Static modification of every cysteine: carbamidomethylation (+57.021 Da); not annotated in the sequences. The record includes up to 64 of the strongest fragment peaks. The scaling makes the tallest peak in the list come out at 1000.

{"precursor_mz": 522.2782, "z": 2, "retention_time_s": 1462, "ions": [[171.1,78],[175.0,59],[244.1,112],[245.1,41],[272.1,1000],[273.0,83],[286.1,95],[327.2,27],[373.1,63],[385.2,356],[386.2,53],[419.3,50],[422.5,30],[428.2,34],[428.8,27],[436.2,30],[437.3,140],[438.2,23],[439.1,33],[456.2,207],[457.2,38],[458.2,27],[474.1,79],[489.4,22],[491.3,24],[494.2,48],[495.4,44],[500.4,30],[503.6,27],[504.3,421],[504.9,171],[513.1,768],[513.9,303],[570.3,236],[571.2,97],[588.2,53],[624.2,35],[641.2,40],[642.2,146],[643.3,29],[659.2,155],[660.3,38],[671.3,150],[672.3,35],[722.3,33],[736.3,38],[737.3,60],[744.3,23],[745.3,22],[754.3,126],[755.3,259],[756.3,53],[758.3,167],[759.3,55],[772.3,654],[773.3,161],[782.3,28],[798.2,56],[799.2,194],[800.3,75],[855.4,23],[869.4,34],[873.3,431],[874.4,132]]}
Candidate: GIDSTNALPR
Conf.: 0.99
Other candidates: none found
Molecular formula: C43H74N14O16 | Intensity explained: 74% | Bond coverage: 8 of 9 | Neutral mass: 1042.542 Da
Peak labels:
ion	m/z
y(1) +R	175.0
y(2) +P	272.1
y(3) +L	385.2
y(4) +A	456.2
y(5) +N	570.3
y(6) +T	671.3
y(7) +S	758.3
y(8) +D	873.3
y(8)++	437.3
b(2) +GI	171.1
b(3) +D	286.1
b(4) +S	373.1
b(5) +T	474.1
b(6) +N	588.2
b(7) +A	659.2
b(8) +L	772.3
b(9) +P	869.4
y(8)-H2O	855.4
b(7)-H2O	641.2
b(7)-NH3	642.2
b(8)-H2O	754.3
b(8)-NH3	755.3
a(8)	744.3
p-H2O++	513.1
y(3) isotope	386.2
y(4) isotope	457.2
y(5) isotope	571.2
b(7)-NH3 isotope	643.3
b(7) isotope	660.3
y(6) isotope	672.3
b(8)-NH3 isotope	756.3
y(7) isotope	759.3
b(8) isotope	773.3
y(8) isotope	874.4

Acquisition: Peptides were fragmented with CID and the spectra were recorded on Orbitrap Fusion ETD. Fragment tolerance: 0.5 m/z. Source: synthetic peptides.